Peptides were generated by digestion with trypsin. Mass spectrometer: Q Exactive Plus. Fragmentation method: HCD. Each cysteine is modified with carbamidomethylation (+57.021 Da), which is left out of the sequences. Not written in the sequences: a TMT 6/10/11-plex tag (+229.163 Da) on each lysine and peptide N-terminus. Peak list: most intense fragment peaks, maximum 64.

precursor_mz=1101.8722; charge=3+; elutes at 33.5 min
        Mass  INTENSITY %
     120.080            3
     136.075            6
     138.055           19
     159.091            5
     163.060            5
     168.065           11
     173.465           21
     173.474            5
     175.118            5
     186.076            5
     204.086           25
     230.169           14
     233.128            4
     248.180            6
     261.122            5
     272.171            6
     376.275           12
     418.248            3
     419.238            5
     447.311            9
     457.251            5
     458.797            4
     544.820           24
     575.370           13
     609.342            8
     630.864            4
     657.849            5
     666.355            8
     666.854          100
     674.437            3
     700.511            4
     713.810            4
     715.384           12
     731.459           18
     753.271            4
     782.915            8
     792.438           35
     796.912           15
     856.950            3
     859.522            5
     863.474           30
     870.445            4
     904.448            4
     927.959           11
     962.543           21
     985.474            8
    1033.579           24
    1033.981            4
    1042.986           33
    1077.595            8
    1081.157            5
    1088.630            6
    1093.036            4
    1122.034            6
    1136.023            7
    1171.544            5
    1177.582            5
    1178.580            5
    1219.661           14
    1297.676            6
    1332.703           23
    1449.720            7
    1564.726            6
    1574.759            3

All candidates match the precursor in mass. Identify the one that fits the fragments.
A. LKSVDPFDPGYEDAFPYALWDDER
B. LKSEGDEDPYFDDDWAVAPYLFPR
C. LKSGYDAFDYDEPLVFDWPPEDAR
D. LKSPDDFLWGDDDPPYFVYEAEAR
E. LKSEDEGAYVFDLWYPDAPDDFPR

The peptide is LKSEGDEDPYFDDDWAVAPYLFPR (B).

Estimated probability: 0.90
Peak assignments: 175.118: y1, 272.171: y2, 419.238: y3, 792.438: y6, 863.474: y7, 962.543: y8, 1033.579: y9, 1219.661: y10, 1449.720: y12, 1564.726: y13, 700.511: b2, 458.797: b4^2, 1088.630: b6, 544.820: b6^2, 609.342: b7^2, 1332.703: b8, 666.854: b8^2, 715.384: b9^2, 796.912: b10^2, 870.445: b11^2, 927.959: b12^2, 985.474: b13^2, 1042.986: b14^2, 1136.023: b15^2, 1171.544: b16^2, 657.849: b8-H2O^2, 1033.981: b14-H2O^2, 233.128: PY-CO internal, 261.122: PY internal, 753.271: PYFDDD internal, 120.080: F immonium, 136.075: Y immonium, 159.091: W immonium, 230.169: cleaved tag